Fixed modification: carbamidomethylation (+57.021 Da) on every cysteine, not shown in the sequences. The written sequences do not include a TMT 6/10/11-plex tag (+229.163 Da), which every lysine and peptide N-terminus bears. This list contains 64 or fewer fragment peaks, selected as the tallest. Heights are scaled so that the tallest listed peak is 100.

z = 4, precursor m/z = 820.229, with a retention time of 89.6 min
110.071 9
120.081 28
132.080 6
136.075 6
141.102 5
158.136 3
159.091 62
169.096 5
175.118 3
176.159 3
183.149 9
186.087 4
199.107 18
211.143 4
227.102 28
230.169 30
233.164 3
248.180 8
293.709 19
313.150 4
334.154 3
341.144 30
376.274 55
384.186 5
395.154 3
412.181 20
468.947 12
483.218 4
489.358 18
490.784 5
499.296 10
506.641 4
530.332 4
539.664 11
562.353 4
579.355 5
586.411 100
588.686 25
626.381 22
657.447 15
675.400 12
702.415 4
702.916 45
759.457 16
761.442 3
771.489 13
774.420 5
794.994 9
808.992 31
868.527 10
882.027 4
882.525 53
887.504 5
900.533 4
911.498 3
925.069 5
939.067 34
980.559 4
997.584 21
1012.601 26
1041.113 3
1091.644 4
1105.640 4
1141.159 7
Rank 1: ESKKEDLVFIFWAPENAPLK, probability 99%
Molecular formula: C144[13C]16H249N29[15N]4O39; Calculated mass: 3276.8934 Da; Bond coverage: 14 of 19; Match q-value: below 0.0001; Residues whose order the peaks leave open: E1-D6
Peak annotations:
ion	m/z
y3	586.41
immonium W	159.09
y1	376.27
b9^2	882.53
b6^2	702.92
b10^2	939.07
b8^2	808.99
cleaved tag	230.17
internal PEN	341.14
internal PE	227.10
immonium F	120.08
b11^2	1012.60
b9^3	588.69
b10^3	626.38
y7	997.58
internal APEN	412.18
y3^2	293.71
y2	489.36
internal PE-28	199.11
b7^2	759.46
y4	657.45
y5	771.49
b11^3	675.40
b6^3	468.95
b8^3	539.66
y7^2	499.30
internal PL-28	183.15
b13^2	1141.16
internal AP	169.10
y7-17^2	490.78
internal AP-28	141.10
b12^2	1105.64
internal PL	211.14
b7^3	506.64
internal NA	186.09
y7-17	980.56
y6	900.53
internal FW	334.15

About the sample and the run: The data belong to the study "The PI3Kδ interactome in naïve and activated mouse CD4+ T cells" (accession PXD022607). The analysed material came from Mus musculus. The sample: material: CD4+ T cell blasts; extract: streptavidin affinity purification; mixed: p110δ-AviTag vs control pull-down, unstimulated vs TCR-stimulated. The protease used was trypsin. Tandem mass spectra were obtained on Q Exactive Plus by means of HCD fragmentation.